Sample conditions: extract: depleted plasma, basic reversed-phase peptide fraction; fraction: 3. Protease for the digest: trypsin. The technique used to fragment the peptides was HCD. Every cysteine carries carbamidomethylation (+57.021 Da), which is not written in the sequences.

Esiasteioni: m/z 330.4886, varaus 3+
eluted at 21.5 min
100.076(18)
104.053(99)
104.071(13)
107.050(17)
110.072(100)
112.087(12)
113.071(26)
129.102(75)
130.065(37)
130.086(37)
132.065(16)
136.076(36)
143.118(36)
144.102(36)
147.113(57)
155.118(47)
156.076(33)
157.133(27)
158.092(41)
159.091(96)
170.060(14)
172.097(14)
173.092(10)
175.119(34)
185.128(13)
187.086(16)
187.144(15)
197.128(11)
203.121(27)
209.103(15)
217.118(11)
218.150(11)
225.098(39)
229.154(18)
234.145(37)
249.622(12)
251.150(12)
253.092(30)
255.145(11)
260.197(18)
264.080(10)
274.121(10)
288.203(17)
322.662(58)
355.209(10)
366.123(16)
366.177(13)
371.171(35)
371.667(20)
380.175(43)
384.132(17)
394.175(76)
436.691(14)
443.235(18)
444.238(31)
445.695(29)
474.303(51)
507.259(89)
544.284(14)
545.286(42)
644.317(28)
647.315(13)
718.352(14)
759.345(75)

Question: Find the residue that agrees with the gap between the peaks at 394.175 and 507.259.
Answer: Subtraction gives 113.084, which matches the residue mass of leucine or isoleucine (L/I) (113.084).

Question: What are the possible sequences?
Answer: VMN(deam)HICSK
Posterior probability: 99%
Competing matches: nothing close

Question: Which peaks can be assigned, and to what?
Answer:
104.05  Imm-M
110.07  Imm-H
129.10  y1-H2O+
130.09  y1-NH3+
147.11  y1+
203.12  a2+
217.12  y2-NH3+
225.10  N(deam)H-CO internal
234.15  y2+
251.15  HI internal
253.09  N(deam)H internal
274.12  IC internal
322.66  y5++
366.18  N(deam)HI internal
371.17  y6-H2O++
380.18  y6++
384.13  MN(deam)H internal
394.18  y3+
436.69  y7-H2O++
445.70  y7++
507.26  y4+
644.32  y5+
759.35  y6+

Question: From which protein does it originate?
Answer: Afamin (AFM, P43652), residues 284 to 291.

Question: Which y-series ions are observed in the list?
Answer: y1, y2, y3, y4, y5, y6 and y7.

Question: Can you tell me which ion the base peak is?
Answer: The ion Imm-H gives the peak at m/z 110.072; it corresponds to the immonium ion of histidine.

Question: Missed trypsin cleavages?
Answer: It has none.